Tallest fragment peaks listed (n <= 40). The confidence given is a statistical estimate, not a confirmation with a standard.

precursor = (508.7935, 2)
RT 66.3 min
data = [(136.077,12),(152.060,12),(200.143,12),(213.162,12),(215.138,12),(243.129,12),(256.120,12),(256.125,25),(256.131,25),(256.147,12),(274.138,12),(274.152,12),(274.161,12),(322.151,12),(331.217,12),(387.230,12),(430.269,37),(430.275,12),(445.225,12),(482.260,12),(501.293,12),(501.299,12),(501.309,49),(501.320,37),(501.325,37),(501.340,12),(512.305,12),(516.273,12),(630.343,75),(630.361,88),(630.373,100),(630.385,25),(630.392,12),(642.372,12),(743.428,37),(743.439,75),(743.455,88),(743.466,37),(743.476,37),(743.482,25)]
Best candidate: SSVLEAVVGR
ID confidence: 90%
Alternative assignments: none in contention
Mods: none | Formula: C43H77N13O15 | Precursor mass error: +6.1 ppm | Matched intensity: 26% | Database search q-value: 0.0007 | Protein: Dynamin-related GTPase (CHLRE_05g245950v5, A0A2K3DS62) | Protein positions: 47-56 | Residues the ladder does not order: S1-V3, V8-R10
Matched peaks: 256.13 (b3-H2O), 274.14 (b3), 331.22 (y3), 387.23 (b4), 430.28 (y4), 501.32 (y5), 516.27 (b5), 630.36 (y6), 743.44 (y7)

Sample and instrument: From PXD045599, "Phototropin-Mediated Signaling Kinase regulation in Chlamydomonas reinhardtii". The origin of the sample is Chlamydomonas reinhardtii. Protease: trypsin. These spectra were measured on TripleTOF 5600.